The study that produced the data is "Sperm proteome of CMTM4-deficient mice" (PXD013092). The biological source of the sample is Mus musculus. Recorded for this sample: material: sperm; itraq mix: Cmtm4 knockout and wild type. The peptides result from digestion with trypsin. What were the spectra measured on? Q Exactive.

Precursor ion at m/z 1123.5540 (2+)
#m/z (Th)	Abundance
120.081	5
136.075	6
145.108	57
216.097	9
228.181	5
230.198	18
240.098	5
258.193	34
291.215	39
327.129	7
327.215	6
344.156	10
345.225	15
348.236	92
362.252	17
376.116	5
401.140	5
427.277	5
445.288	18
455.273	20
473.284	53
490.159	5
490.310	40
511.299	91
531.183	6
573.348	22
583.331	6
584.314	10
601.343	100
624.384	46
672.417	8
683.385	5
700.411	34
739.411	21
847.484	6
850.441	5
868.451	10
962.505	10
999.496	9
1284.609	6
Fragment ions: y1 +K(itraq4) 291.215, y2 +G 348.236, y3 +Y 511.299, y4 +I 624.384, y5 +D 739.411, y6 +E 868.451, y7 +M 999.496, y10 +GNN 1284.609, b1 +(itraq4)-I 258.193, b2 +S 345.225, b3 +Q 473.284, b4 +Q 601.343, b5 +V 700.411, b6 +F 847.484, b7 +D 962.505, y6-18 850.441, b2-18 327.215, b3-18 455.273, b4-18 583.331, b4-17 584.314, b5-17 683.385, a1 230.198, a3 445.288, a4 573.348, a5 672.417, int(SQ) 216.097, int(SQQ) 344.156, int(MED) 376.116, int(DGNN) 401.140, int(NMED) 490.159, F immonium 120.081, Y immonium 136.075, cleaved tag 145.108
Candidates:
* (itraq4)-ISQQVFDGNNMEDIYGK(itraq4): 99%
Modifications: an iTRAQ 4-plex tag on the N-terminus and an iTRAQ 4-plex tag on K17
Elemental formula: C92[13C]6H152N24[15N]2O32S
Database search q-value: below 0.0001
Protein: Mannose-6-phosphate isomerase (Mpi, Q924M7)
Position in protein: 220-236
Precursor neutral mass: 2245.093 Da
Stretches of unproven order: G8-N10